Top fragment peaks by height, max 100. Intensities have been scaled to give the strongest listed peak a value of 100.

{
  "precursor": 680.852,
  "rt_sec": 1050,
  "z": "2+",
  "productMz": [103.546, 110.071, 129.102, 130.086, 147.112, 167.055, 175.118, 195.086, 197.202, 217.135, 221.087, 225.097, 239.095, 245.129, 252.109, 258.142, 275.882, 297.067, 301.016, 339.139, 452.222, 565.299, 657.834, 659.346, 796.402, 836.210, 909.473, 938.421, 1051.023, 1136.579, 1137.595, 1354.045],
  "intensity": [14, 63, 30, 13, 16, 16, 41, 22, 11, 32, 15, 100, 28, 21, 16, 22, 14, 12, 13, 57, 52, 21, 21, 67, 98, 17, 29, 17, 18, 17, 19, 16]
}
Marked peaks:
- 110.07: immonium H
- 175.12: y1
- 195.09: HG internal
- 225.10: b2
- 252.11: HN internal
- 339.14: b3
- 452.22: b4
- 659.35: y7
- 796.40: y8
Ranking: {"SHNLIHGGGAIER": "confident, 99%"}
Calculated mass: 1359.7007 Da
Matched intensity: 54%

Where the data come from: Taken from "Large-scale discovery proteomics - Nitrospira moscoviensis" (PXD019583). organism=Nitrospira moscoviensis. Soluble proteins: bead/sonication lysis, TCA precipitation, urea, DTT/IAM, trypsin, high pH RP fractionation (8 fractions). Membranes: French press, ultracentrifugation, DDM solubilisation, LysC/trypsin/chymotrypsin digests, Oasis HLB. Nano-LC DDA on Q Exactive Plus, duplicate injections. Experimental condition: run type: fraction series; strain: M-1; genome: NZ_CP011801.1; material: cells; medium: NOB mineral salts medium with nitrite; setting: membrane bioreactor, steady state; extract: soluble protein fraction, high pH reversed-phase fractionated; fraction: high pH fraction 3. The peptides result from digestion with trypsin.